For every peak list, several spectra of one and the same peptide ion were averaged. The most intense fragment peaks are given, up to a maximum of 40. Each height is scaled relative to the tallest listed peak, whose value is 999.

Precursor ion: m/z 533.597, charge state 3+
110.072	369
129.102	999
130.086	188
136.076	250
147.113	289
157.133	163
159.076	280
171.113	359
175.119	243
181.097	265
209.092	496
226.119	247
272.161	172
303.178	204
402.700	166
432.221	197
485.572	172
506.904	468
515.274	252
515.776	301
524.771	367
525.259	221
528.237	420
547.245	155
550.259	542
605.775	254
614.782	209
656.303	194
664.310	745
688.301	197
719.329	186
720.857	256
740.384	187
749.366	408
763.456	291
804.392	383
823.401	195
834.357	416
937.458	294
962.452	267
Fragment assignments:
y1 +R	175.119
y2 +Q	303.178
y3 +E	432.221
y4 +D	547.245
y6 +AT	719.329
y7 +D	834.357
y8 +K	962.452
y9^2 +H	550.259
y10^2 +E	614.782
y11^2 +V	664.310
y12^2 +I	720.857
y13^2 +G	749.366
b2 +TG	159.076
b3 +I	272.161
y10-H2O^2	605.775
GI internal	171.113
immonium H	110.072
Sequences that fit:
1. TGIVEHKDATDEQR, secure
Elemental formula: C65H107N21O26 | Calculated monoisotopic mass: 1597.7696 Da | Explained intensity: 43% | Source protein: Bifunctional protein GlmU (glmU, P0ACC7) | Location: 150-163 | Organism: Escherichia coli | Order not fixed by the main ion series: A9-T10

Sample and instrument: Source species: Escherichia coli. Precursor fragmentation: HCD.